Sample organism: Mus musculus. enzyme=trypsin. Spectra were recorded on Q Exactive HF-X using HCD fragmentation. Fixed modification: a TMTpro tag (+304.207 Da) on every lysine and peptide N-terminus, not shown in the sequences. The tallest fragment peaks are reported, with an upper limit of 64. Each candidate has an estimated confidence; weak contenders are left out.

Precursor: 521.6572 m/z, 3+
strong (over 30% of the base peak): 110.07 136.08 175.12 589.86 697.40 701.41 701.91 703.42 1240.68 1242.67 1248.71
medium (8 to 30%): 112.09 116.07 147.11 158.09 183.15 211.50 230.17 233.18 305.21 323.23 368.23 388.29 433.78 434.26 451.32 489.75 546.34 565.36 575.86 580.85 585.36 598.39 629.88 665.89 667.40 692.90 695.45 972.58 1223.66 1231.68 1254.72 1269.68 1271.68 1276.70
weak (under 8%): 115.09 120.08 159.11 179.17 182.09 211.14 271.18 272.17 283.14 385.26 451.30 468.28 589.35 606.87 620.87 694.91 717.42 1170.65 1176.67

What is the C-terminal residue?
It is arginine (R).

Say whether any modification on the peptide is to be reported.
None.

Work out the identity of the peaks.
175.12 is y1; 385.26 is y3; 697.40 is y7; 565.36 is y8²⁺; 434.26 is b1; 433.78 is b2²⁺; 546.34 is b5²⁺; 589.86 is b6²⁺; 158.09 is y1-NH3; 271.18 is y2-NH3; 368.23 is y3-NH3; 580.85 is b6-H2O²⁺; 112.09 is immonium R-NH3; 305.21 is intact tag

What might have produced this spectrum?
EKPAGSPIR
Confidence: 99%

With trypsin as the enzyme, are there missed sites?
No site was missed.